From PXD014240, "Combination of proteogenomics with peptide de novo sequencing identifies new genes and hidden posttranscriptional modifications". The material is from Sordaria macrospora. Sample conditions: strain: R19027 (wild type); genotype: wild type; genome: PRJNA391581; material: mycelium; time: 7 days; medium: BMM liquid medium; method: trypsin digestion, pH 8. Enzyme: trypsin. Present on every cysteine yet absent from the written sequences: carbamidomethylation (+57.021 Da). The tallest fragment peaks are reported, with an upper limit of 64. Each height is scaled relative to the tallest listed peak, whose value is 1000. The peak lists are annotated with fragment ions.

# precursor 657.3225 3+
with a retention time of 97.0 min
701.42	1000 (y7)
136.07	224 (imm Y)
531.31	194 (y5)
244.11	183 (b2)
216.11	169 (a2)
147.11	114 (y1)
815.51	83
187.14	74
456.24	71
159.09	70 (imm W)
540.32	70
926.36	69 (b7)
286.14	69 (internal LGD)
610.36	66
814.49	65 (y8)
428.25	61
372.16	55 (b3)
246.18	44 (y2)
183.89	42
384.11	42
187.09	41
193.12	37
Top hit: GWQEDFYETIGLGDLVK 99%
Mass error: -0.6 ppm
Intensity explained: 79%
Bonds covered: 8 of 16
Taxon: Sordaria macrospora
Neutral mass: 1968.946 Da
Stretches of unproven order: G1-W2, E4-Y7, E8-T9, G11-L12, G13-L15